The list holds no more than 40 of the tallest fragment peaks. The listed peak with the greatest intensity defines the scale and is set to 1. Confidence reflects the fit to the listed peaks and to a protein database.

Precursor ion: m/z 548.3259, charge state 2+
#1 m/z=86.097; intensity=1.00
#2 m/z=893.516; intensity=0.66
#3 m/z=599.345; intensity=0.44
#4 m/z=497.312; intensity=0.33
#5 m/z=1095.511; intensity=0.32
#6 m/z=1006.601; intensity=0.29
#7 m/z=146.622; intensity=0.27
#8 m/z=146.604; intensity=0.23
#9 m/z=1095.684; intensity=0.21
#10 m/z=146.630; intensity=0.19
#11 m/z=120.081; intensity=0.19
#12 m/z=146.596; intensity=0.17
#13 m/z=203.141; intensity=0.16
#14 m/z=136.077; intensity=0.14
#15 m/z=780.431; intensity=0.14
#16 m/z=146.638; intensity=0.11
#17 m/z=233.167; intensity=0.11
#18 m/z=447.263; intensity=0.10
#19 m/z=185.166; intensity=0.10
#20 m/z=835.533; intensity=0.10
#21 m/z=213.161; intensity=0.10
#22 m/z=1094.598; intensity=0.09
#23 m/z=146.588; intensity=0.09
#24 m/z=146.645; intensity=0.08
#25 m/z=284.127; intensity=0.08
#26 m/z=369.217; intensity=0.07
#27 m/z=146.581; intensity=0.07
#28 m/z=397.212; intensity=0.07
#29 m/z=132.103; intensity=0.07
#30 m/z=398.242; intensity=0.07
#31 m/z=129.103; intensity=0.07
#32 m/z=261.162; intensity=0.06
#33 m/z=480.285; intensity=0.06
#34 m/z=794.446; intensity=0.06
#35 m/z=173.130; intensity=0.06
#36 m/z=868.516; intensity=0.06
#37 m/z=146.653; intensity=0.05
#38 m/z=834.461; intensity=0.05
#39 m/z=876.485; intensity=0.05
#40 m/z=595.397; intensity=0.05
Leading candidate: IVANVPEGLLA
Chance of being right: 99%
Mods: none | Calculated mass: 1094.6336 Da | Share of listed intensity explained: 54% | Bonds covered: 6 of 10 | Measured neutral mass: 1094.637 Da | Residues whose order the peaks leave open: I1-V2, A3-N4, P6-G8
Peak annotations: 86.097 -> immonium L/I; 185.166 -> a2; 203.141 -> y2; 213.161 -> b2; 284.127 -> int. PEG; 397.212 -> int. PEGL; 398.242 -> b4; 480.285 -> b5-NH3; 497.312 -> b5; 599.345 -> y6; 780.431 -> b8; 794.446 -> y8-H2O; 876.485 -> b9-NH3; 893.516 -> b9; 1006.601 -> b10

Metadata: Organism of origin: Homo sapiens. The sample: run type: fraction series; strain: SK-N-MC expressing HLA-A*02:01; material: cells; health: Ewing sarcoma; treatment: untreated; extract: HLA class I peptides (bb7.2 immunoprecipitation); fraction: 4. Note that the peptides were measured with no protease digestion. The instrument in this experiment was Orbitrap Fusion.